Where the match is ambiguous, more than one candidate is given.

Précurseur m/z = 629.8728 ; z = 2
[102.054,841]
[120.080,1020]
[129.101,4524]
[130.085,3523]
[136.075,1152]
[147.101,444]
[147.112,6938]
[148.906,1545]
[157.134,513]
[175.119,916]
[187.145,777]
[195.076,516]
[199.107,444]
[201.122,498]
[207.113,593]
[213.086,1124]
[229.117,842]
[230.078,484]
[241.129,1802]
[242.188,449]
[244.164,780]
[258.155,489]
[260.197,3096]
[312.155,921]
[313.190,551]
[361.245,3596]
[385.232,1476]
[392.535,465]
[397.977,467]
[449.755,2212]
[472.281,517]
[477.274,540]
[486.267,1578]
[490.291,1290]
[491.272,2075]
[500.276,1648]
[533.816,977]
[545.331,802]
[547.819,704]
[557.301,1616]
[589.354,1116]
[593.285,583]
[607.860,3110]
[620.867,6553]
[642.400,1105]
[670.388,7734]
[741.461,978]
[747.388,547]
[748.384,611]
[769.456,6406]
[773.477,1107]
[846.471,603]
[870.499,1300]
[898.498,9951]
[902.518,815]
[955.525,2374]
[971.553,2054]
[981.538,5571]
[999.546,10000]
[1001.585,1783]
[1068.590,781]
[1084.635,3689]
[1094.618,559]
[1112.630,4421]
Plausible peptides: {"TRVEAIVETIK": "99%"}
Error: +1.4 ppm
Explained intensity: 81%
Observed mass: 1257.731 Da
Peak annotations:
[102.054,841] = immonium E
[120.080,1020] = ?
[129.101,4524] = y1-H2O
[130.085,3523] = y1-NH3
[136.075,1152] = ?
[147.101,444] = ?
[147.112,6938] = y1
[148.906,1545] = ?
[157.134,513] = ?
[175.119,916] = ?
[187.145,777] = ?
[195.076,516] = ?
[199.107,444] = ?
[201.122,498] = internal VE-CO
[207.113,593] = ?
[213.086,1124] = ?
[229.117,842] = internal VE
[230.078,484] = ?
[241.129,1802] = b2-NH3
[242.188,449] = y2-H2O
[244.164,780] = ?
[258.155,489] = b2
[260.197,3096] = y2
[312.155,921] = ?
[313.190,551] = ?
[361.245,3596] = y3
[385.232,1476] = b7++
[392.535,465] = ?
[397.977,467] = ?
[449.755,2212] = b8++
[472.281,517] = y4-H2O
[477.274,540] = ?
[486.267,1578] = b4
[490.291,1290] = y4
[491.272,2075] = b9-H2O++
[500.276,1648] = b9++
[533.816,977] = ?
[545.331,802] = ?
[547.819,704] = b10-H2O++
[557.301,1616] = b5
[589.354,1116] = y5
[593.285,583] = ?
[607.860,3110] = ?
[620.867,6553] = p-H2O++
[642.400,1105] = ?
[670.388,7734] = b6
[741.461,978] = a7
[747.388,547] = ?
[748.384,611] = ?
[769.456,6406] = b7
[773.477,1107] = y7
[846.471,603] = ?
[870.499,1300] = a8
[898.498,9951] = b8
[902.518,815] = y8
[955.525,2374] = ?
[971.553,2054] = a9
[981.538,5571] = b9-H2O
[999.546,10000] = b9
[1001.585,1783] = y9
[1068.590,781] = ?
[1084.635,3689] = a10
[1094.618,559] = b10-H2O
[1112.630,4421] = b10

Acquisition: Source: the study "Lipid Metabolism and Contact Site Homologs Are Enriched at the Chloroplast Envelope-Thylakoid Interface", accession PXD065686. The analysed material came from Lathyrus oleraceus. The sample: material: chloroplast membrane fraction; extract: sucrose gradient membrane fraction, in-gel tryptic digest. Protease for the digest: trypsin. The measurements were made on Orbitrap Eclipse.